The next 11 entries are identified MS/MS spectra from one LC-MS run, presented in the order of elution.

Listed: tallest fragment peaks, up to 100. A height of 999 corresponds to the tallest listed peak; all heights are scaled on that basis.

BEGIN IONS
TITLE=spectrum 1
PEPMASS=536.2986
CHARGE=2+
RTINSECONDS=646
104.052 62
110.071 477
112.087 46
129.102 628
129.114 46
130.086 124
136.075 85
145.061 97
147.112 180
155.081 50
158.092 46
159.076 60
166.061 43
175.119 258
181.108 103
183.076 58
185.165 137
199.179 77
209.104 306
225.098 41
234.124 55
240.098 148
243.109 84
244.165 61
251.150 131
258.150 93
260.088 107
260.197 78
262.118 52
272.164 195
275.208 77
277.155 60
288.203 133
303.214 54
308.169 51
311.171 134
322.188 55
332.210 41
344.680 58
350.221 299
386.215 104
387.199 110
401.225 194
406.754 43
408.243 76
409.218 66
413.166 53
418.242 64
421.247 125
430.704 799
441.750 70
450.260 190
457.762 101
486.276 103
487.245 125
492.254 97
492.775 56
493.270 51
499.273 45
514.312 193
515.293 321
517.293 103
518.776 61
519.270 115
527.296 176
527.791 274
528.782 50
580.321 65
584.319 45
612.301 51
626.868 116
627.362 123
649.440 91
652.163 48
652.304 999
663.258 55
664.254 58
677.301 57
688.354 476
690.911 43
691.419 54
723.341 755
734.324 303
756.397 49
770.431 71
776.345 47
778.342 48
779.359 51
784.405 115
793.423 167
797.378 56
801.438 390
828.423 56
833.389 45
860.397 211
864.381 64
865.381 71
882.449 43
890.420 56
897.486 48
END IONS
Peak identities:
  129.10 y1-18
  147.11 y1
  527.30 parent-18^2
  130.09 y1-17
  260.09 b3
  145.06 b2
  649.44 y5
  136.08 imm Y
  275.21 y2
  797.38 b7
  492.78 y8^2
  406.75 y6^2
Proposed sequence: SGDYFKVKK [90%]
Formula: C50H78N12O14
Cleavages seen: 6 of 8
Protein: Transglutaminase-like domain-containing protein (Amuc_0769, B2UQ69)
Probable co-eluting peptide: MMRDELSKEESSSNPDRK/4 at m/z 535.50, with y2 303.21, y3 418.24, y4 515.29, b5 663.26, b6 776.35

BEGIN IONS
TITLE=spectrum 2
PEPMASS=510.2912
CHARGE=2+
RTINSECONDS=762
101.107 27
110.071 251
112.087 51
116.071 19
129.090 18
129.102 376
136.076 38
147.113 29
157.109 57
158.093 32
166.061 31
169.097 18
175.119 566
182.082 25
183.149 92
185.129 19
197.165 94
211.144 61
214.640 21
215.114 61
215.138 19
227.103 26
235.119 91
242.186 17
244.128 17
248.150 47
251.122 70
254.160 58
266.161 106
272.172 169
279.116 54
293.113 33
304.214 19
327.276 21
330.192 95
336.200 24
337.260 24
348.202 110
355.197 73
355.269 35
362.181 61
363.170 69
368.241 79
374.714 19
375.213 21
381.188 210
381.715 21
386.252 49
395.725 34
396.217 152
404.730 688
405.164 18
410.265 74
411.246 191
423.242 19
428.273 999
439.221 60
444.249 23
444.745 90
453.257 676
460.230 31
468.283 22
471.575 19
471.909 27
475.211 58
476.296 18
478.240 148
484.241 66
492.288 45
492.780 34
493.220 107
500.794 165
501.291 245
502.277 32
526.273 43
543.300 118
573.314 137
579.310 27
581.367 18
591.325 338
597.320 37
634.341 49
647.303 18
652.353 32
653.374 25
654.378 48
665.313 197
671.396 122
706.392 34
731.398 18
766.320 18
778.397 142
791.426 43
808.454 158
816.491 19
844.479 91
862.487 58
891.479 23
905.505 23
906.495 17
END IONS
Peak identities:
  501.29 parent-18^2
  381.19 y6-17^2
  665.31 y5
  411.25 b7-17^2
  778.40 y6
  439.22 y3
  136.08 imm Y
  355.27 b3
  293.11 y2-18
  101.11 a1
  182.08 y1
  337.26 b3-18
  891.48 y7
  327.28 a3
  581.37 b5
  647.30 y5-18
  242.19 b2
Proposed sequence: KILPEKEY [90%]
Formula: C48H78N10O14
Cleavages seen: 5 of 7
Protein: Uncharacterized protein (Amuc_1843, B2UN49)

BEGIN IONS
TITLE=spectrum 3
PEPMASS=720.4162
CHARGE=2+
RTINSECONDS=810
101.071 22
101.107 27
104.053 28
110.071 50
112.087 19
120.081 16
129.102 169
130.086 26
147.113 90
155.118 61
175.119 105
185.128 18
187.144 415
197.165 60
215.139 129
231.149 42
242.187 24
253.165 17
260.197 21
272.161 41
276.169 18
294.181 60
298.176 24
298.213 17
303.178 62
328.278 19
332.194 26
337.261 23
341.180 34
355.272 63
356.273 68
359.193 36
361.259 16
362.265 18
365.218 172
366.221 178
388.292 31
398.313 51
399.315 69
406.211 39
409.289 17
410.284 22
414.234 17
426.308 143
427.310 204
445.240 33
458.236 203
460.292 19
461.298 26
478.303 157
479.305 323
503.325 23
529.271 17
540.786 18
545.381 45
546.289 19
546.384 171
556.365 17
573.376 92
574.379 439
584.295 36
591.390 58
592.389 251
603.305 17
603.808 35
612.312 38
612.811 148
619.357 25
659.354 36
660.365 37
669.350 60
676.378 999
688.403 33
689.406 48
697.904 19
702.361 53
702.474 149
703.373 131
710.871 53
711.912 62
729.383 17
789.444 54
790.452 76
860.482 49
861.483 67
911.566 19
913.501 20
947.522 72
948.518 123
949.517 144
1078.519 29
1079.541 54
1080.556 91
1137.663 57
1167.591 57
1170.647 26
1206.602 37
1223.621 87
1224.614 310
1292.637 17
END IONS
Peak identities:
  175.12 y1
  303.18 y2
  711.91 parent-17^2
  1137.66 b10
  101.11 imm K
  1170.65 y10
  101.07 imm Q
  913.50 y8
  911.57 b8
  112.09 imm R-17
  253.17 b2-17
  529.27 y4
  729.38 y6
Proposed sequence: LRKELASLPEQR [90%]
Formula: C62H110N20O19
Cleavages seen: 6 of 11
Protein: Uncharacterized protein (Amuc_0574, B2UPD4)
Probable co-eluting peptide: TLGSMSATGQDKIK/2 at m/z 718.87, with y1 147.11, b2 215.14, y2 260.20, b3 272.16, b4 359.19, y3 388.29, y6 688.40, y7 789.44, y8 860.48

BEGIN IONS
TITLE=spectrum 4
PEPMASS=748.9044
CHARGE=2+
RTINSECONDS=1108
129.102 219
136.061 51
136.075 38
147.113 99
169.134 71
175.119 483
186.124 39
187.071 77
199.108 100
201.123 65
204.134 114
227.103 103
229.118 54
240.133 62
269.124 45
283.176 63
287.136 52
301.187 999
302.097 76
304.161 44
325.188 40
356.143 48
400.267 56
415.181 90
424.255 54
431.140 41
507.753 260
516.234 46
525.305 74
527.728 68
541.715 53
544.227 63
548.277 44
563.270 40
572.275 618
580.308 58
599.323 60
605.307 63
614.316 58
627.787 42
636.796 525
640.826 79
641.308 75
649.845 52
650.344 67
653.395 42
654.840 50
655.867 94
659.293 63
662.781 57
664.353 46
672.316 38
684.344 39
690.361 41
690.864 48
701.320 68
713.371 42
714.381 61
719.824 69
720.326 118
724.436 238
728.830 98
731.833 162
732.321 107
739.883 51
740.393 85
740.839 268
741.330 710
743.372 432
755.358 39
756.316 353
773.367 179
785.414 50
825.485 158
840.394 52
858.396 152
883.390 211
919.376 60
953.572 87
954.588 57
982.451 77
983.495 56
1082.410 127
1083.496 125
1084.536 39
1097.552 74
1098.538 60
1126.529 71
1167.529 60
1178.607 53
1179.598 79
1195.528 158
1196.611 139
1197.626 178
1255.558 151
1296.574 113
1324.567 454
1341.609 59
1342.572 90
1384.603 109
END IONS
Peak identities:
  301.19 y3
  724.44 y7
  129.10 y1-18
  773.37 b7
  1197.63 y11
  825.49 y8
  1196.61 b11
  204.13 y2
  147.11 y1
  655.87 y12^2
  415.18 b4
  953.57 y9
  740.39 parent-17^2
  1179.60 b11-17
  187.07 b2
  1097.55 b10
  544.23 b5
  283.18 y3-18
  599.32 y11^2
  983.50 b9
  424.26 internal-PLNV
  1178.61 b11-18
  739.88 parent-18^2
  713.37 y13^2
  325.19 internal-PLN
  755.36 b7-18
  186.12 y2-18
  672.32 b6
Proposed sequence: ADIDEKTPLNVPGK [99%]
Formula: C65H109N17O23
Cleavages seen: 12 of 13
Protein: Putative ferredoxin (Amuc_1922, B2UNL9)

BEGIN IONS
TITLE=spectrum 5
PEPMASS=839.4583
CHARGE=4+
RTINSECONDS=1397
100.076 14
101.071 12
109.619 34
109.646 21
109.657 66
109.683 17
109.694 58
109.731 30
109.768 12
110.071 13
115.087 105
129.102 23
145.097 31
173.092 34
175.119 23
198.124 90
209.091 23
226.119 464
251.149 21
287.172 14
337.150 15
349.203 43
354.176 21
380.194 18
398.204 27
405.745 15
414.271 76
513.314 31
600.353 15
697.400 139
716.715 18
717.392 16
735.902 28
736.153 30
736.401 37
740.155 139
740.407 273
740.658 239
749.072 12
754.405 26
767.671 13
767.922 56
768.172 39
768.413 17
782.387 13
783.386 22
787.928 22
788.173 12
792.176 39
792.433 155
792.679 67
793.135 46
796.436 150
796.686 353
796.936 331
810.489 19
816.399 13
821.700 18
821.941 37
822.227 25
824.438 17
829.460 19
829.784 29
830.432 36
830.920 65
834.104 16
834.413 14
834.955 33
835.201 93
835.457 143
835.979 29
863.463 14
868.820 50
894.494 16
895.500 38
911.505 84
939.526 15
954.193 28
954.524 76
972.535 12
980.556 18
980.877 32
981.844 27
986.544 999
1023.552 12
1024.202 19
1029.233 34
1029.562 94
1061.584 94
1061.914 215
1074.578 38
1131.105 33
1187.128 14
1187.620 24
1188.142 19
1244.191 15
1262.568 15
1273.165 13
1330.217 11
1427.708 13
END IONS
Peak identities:
  986.54 y29^3
  796.69 y31^4+i
  796.94 y31^4+2i
  1061.91 y31^3+i
  796.44 y31^4
  835.46 parent-17^4+i
  697.40 y7
  1029.56 y30^3+i
  1061.58 y31^3
  835.20 parent-17^4
  911.51 y27^3
  954.52 y28^3+i
  868.82 y26^3
  349.20 y7^2
  736.40 y15-17^2+i
  173.09 b2
  1029.23 y30^3
  834.96 parent-18^4
  145.10 a2
  513.31 y5
  735.90 y15-17^2
  954.19 y28^3
  398.20 b4
  175.12 y1
  354.18 internal-QPQ
  810.49 y8
  380.19 b4-18
  821.70 y32^4
  600.35 y6
  939.53 y9
  405.75 y8^2
  834.41 b8-18
  1273.17 b25^2
  101.07 imm Q
Proposed sequence: ATPQPQQTQPAAPARAPRPSAPPVELPSPAVAR [90%]
Formula: C147H240N46O44
Cleavages seen: 13 of 32
Protein: Uncharacterized protein (Amuc_0715, B2UQ17)

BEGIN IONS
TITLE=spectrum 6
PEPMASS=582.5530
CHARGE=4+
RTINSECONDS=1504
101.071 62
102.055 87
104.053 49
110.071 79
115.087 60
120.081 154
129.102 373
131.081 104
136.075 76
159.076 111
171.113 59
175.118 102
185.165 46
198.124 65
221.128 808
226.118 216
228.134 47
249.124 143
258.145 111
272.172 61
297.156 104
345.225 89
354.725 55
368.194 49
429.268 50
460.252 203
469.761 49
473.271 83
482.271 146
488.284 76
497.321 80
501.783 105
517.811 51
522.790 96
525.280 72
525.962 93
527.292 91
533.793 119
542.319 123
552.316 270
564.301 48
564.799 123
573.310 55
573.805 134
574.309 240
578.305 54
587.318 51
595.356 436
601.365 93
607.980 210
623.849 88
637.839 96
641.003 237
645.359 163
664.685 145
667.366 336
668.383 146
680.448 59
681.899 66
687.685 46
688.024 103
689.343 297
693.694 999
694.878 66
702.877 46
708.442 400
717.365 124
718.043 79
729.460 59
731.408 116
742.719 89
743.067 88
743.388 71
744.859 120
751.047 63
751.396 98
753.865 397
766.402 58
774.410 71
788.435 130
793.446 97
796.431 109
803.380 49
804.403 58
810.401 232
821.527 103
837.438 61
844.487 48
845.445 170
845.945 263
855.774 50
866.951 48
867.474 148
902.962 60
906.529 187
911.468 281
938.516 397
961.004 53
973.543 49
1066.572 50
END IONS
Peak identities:
  693.69 y18^3
  221.13 a2
  667.37 y11^2
  911.47 y15^2
  845.95 y14^2
  641.00 y16^3
  607.98 y15^3
  460.25 y4
  120.08 imm F
  664.69 y17^3
  249.12 b2
  788.44 y13^2
  542.32 y9^2
  731.41 y12^2
  258.15 internal-SAV
  175.12 y1
  525.96 y13^3
  345.23 y3
  742.72 y19^3
  623.85 y10^2
  102.06 imm E
  136.08 imm Y
  837.44 y14-17^2
  902.96 y15-17^2
  961.00 y16^2
  429.27 y7^2
  104.05 imm M
  564.30 y14^3
Proposed sequence: TFSAVMDNKSYPEKIRDLGR [99%]
Formula: C101H163N29O32S
Cleavages seen: 15 of 19
Protein: TPR repeat-containing protein (Amuc_0466, B2UNJ2)
Probable co-eluting peptide: PRDIIILECTEAKAEGKPTSR/4 at m/z 582.57, with b4 482.27, b5 595.36, b6 708.44, y7 774.41, b7 821.53, y8 845.45, y9 973.54

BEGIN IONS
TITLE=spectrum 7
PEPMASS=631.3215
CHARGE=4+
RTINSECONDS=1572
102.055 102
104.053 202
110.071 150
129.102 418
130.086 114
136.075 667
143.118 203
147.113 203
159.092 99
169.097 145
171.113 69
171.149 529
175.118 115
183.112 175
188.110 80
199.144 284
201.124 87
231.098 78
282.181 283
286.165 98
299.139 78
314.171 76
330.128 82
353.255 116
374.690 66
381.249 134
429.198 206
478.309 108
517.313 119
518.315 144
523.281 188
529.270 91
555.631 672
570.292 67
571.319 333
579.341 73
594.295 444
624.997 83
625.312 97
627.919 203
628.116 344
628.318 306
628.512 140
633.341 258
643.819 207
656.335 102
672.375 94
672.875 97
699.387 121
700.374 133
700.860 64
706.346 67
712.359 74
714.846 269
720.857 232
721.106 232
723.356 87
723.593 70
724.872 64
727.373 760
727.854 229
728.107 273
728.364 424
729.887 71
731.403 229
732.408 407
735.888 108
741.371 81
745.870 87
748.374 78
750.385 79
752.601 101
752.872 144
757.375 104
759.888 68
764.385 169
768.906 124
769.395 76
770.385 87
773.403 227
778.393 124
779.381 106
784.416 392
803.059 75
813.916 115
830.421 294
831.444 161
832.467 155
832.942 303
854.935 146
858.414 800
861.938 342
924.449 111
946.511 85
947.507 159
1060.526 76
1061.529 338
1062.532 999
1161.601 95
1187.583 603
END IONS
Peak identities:
  858.41 b8
  727.37 b7
  555.63 y15^3
  1187.58 y10
  594.30 y10^2
  129.10 y1-18
  784.42 y14^2
  832.94 y15^2
  830.42 a8
  282.18 internal-PAL
  147.11 y1
  104.05 imm M
  523.28 y14^3
  169.10 b2-18
  381.25 internal-PALV
  700.37 y12^2
  130.09 y1-17
  735.89 y13^2
  102.06 imm E
  201.12 y2-17
  748.37 y6
  374.69 y6^2
Proposed sequence: SVRPTGEMPPALVPLNDDRMQAK [90%]
Formula: C107H180N32O34S2
Cleavages seen: 8 of 22
Protein: DNA 3'-5' helicase (Amuc_0683, B2UPY5)
Probable co-eluting peptide: VVDDVVDGLTAR/2 at m/z 629.84, with y1 175.12, b2 199.14, b3 314.17, b4 429.20, y7 731.40, y10 1060.53

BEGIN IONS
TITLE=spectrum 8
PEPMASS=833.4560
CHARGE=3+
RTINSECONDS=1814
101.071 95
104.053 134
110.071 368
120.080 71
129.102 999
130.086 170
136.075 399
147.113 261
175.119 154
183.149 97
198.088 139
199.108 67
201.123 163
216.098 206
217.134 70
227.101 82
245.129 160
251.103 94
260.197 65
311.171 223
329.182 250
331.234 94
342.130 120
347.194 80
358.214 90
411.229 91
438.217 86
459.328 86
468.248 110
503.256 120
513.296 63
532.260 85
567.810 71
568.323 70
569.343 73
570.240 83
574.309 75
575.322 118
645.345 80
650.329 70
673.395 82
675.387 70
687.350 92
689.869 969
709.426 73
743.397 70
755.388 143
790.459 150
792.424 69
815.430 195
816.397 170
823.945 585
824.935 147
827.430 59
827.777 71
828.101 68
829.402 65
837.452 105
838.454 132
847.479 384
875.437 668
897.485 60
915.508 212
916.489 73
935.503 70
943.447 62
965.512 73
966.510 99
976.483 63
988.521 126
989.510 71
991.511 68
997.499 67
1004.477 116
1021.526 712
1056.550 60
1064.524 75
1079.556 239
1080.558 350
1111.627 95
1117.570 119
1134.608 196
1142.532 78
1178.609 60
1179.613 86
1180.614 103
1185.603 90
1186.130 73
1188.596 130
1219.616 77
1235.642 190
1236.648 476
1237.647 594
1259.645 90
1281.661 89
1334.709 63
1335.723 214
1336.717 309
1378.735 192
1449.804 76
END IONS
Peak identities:
  875.44 y8
  915.51 b8
  245.13 y2-17
  175.12 y1
  104.05 imm M
  1188.60 y11
  988.52 y9
  503.26 y5
  1117.57 y10
  1111.63 b10
  101.07 imm Q
  1259.65 y12
  438.22 y8^2
  916.49 b17-17^2
  827.78 parent-17^3
  120.08 imm F
  650.33 y6
  743.40 b6
  792.42 y15^2
  897.49 b8-18
  827.43 b7-17
Proposed sequence: KMQEILTAPVKAAELPQFPGSSR [99%]
Formula: C111H184N30O33S
Cleavages seen: 11 of 22
Protein: Phenylalanine--tRNA ligase beta subunit (pheT, B2UP38)

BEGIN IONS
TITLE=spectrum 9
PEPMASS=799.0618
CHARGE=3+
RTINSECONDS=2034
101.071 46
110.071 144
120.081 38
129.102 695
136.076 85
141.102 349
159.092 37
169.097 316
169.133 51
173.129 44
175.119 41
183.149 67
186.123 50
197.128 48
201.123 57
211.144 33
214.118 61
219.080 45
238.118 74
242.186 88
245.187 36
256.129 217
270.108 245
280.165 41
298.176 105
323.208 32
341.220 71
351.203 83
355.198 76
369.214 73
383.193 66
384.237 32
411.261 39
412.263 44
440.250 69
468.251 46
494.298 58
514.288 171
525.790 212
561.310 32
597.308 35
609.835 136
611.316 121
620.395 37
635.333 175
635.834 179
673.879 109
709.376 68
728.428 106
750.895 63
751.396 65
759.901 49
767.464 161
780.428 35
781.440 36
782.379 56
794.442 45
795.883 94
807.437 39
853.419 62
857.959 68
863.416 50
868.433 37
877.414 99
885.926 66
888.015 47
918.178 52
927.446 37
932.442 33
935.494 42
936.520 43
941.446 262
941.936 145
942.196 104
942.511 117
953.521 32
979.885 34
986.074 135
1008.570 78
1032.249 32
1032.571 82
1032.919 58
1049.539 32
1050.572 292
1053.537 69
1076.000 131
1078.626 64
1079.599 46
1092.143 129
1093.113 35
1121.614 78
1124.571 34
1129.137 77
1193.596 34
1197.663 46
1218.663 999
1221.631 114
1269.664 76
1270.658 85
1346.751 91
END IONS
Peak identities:
  941.45 b17^2
  514.29 y5
  1076.00 b20^2
  877.41 b16^2
  795.88 b15^2
  136.08 imm Y
  101.07 imm Q
  219.08 b2
  120.08 imm F
  245.19 y2
  597.31 b10^2
  1193.60 b10
  932.44 b17-18^2
Proposed sequence: SMVKEVTDRFPDGAGYQPGDIL [90%]
Formula: C105H163N27O35S
Cleavages seen: 6 of 21
Protein: Adenylosuccinate lyase (Amuc_1941, B2UNN8)

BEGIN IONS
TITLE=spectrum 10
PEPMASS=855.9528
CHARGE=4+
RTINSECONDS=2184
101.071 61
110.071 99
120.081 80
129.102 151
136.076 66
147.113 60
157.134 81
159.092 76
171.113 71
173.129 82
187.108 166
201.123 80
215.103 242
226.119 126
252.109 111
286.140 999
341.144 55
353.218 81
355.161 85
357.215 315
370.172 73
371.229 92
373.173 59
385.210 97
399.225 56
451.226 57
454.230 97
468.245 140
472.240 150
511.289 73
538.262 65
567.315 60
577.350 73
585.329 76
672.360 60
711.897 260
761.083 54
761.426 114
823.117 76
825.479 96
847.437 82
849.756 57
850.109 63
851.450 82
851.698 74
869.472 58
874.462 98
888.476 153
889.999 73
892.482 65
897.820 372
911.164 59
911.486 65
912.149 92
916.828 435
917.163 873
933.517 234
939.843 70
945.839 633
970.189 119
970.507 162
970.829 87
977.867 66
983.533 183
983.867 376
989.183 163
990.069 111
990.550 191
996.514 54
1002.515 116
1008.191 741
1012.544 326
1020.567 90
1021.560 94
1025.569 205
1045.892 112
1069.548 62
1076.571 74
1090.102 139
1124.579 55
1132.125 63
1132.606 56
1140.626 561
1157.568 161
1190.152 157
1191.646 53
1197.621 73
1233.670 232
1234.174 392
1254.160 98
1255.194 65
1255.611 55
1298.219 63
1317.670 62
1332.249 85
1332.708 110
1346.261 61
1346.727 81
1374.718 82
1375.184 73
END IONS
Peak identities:
  286.14 b3
  1008.19 y29^3
  1140.63 b13
  215.10 b2
  187.11 a2
  989.18 y28^3
  888.48 y24^3
  129.10 y1-18
  970.19 y27^3
  1045.89 y30^3
  1254.16 y22^2
  371.23 y3-18
  912.15 y25^3
  851.45 parent-18^4
  120.08 imm F
  851.70 parent-17^4
  1197.62 y21^2
  1069.55 y31^3
  101.07 imm Q
  147.11 y1
  869.47 y23^3
  399.23 b4
Proposed sequence: VDAIGGSSAGVIINSEVRTSSLFRGVSQEDIEK [90%]
Formula: C145H242N42O53
Cleavages seen: 12 of 32
Protein: ROK family protein (Amuc_0590, B2UPF0)

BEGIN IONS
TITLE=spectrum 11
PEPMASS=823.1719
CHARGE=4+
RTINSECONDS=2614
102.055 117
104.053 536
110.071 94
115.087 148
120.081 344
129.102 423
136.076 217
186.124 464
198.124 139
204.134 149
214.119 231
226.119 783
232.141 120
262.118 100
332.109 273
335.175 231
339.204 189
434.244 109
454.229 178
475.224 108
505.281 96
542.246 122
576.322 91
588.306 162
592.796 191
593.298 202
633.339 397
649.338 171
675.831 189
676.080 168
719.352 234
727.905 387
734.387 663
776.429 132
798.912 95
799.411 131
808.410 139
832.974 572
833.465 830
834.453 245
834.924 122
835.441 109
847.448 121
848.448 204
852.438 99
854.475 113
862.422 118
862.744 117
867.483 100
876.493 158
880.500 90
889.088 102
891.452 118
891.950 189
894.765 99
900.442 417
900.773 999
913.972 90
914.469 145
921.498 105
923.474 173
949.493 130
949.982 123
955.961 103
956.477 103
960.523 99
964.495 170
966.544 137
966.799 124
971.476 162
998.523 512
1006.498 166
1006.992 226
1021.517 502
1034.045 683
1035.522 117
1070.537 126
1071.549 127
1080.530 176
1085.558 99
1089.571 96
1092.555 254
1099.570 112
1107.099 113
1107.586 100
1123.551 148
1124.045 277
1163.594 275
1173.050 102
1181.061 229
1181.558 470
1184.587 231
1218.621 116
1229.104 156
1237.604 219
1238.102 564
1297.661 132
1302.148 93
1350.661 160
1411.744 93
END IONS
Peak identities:
  1034.05 b19^2
  734.39 y8
  832.97 b15^2
  104.05 imm M
  998.52 b18^2
  1021.52 y11
  186.12 y2-18
  129.10 y1-18
  633.34 y7
  727.91 b13^2
  120.08 imm F
  1163.59 b22^2
  332.11 internal-SED
  1092.56 y12
  335.18 y3
  964.50 y10
  876.49 b16^2
  1229.10 b23^2
  204.13 y2
  776.43 b14^2
  542.25 internal-PISED
  102.06 imm E
  1099.57 b20^2
  434.24 y4
  867.48 b16-18^2
  505.28 y5
  576.32 y6
Proposed sequence: GLKELFPDRVIDAPISEDAMAGMVTGAAVMGK [99%]
Formula: C143H237N37O45S3
Cleavages seen: 17 of 31
Protein: Transketolase central region (Amuc_0886, B2UQI4)
Probable co-eluting peptide: NVYPHQIAFNLLPQIDSFTENGYTKEELKMLNEGR/5 at m/z 822.62, with b2 214.12, y2 232.14, y4 475.22, y6 719.35, y7 847.45, b7 852.44, b8 923.47, b9 1070.54, y9 1089.57, b10 1184.59, y10 1218.62

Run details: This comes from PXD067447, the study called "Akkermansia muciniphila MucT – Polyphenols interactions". Species of origin: Akkermansia muciniphila ATCC BAA-835. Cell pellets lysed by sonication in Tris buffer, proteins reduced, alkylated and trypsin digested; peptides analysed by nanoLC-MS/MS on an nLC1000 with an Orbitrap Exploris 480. Sample conditions: strain: MucT (ATCC BAA-835); material: cells; medium: basal medium; treatment: vehicle control; time: 21 h. Enzyme used for proteolysis: trypsin. Tandem mass spectra were obtained on Orbitrap Exploris 480 by means of HCD fragmentation.